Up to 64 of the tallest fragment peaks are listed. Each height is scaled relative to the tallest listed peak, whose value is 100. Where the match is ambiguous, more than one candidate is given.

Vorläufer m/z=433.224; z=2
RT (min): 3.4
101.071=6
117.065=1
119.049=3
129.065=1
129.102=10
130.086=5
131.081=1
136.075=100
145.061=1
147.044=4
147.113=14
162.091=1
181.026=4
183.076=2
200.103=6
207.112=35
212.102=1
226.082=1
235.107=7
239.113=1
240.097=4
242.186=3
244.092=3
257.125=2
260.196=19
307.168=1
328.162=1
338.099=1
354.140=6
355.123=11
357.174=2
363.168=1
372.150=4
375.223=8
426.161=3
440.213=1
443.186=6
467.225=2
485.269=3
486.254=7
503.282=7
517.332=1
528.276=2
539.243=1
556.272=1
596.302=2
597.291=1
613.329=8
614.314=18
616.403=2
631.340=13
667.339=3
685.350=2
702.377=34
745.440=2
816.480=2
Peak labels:
ion	m/z
y1+	147.113
y2+	260.196
y3+	375.223
y4+	503.282
y5+	631.340
y6+	702.377
b2+	235.107
b3+	363.168
y1-H2O+	129.102
y1-NH3+	130.086
y2-H2O+	242.186
y4-H2O+	485.269
y4-NH3+	486.254
y5-H2O+	613.329
y5-NH3+	614.314
y5-H2O++	307.168
y6-NH3+	685.350
a2+	207.112
int. AQ	200.103
int. QD	244.092
int. QQ	257.125
int. AQQ	328.162
int. QDL	357.174
int. QQD	372.150
int. AQQD	443.186
Q immonium	101.071
Y immonium	136.075
Candidate: YAQQDLK
Match confidence: 0.99
PTMs: none
Molecular formula: C38H60N10O13
Matched intensity: 83%
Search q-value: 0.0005
Stretches of unproven order: none

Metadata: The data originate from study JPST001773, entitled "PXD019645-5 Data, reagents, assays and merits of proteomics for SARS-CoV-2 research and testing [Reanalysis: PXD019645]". Digest: trypsin. Measured on Orbitrap Fusion Lumos.